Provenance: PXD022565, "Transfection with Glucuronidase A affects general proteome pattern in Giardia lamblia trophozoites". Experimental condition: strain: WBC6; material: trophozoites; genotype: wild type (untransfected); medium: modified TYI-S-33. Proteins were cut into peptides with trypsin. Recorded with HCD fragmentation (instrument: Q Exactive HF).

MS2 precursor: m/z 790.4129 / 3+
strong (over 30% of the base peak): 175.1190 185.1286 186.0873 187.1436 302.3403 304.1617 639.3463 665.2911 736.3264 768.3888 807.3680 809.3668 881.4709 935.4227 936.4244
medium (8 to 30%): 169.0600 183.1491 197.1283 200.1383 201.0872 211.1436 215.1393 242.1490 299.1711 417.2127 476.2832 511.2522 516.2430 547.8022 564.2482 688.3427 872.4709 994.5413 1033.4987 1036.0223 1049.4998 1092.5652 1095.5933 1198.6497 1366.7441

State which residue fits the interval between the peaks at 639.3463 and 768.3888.
The two peaks differ by 129.0425; this matches glutamate (E), residue mass 129.0426.

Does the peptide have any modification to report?
None.

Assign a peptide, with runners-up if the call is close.
ANLYEQFHSALTLLEYTTVR
Confidence in the match: confident
Competing matches: none

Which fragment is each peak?
| m/z | ion |
|---|---|
| 186.0873 | b2 |
| 768.3888 | y6 |
| 881.4709 | y7 |
| 175.1190 | y1 |
| 639.3463 | y5 |
| 185.1286 | internal AL |
| 187.1436 | internal LT-28 |
| 1095.5933 | y9 |
| 299.1711 | b3 |
| 1036.0223 | y17^2 |
| 215.1393 | internal LT |
| 1366.7441 | y12 |
| 476.2832 | y4 |
| 169.0600 | b2-17 |
| 197.1283 | internal LT-18 |
| 1092.5652 | y18^2 |
| 688.3427 | b12^2 |

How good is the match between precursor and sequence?
Calc. m/z 790.4094, error +4.5 ppm.

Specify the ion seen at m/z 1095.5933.
The ion at m/z 1095.5933 is y9, corresponding to the last 9 residues (TLLEYTTVR), charge 1+.

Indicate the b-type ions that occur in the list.
b2, b3 and b12.

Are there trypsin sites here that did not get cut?
None were missed.